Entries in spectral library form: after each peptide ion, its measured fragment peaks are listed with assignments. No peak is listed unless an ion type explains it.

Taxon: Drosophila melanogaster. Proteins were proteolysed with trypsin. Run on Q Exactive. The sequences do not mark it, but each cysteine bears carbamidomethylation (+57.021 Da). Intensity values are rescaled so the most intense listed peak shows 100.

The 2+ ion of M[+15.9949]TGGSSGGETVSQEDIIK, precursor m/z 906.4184
129.102,7 y(1)-H2O
130.086,5 y(1)-NH3
147.112,21 y(1)
221.095,14 a(2)
249.089,53 b(2)
260.195,16 y(2)
363.133,17 b(4)
432.157,8 b(5)-H2O
450.164,6 b(5)
460.168,6 int SQED
488.305,6 y(4)
519.188,6 b(6)-H2O
617.348,6 y(5)
832.436,100 y(7)
897.913,9 precursor-NH3++
931.502,20 y(8)
1032.558,35 y(9)
1161.591,9 y(10)
1218.599,16 y(11)
1275.653,35 y(12)
1362.662,30 y(13)
1506.718,9 y(15)
1563.741,8 y(16)
Probability: 0.99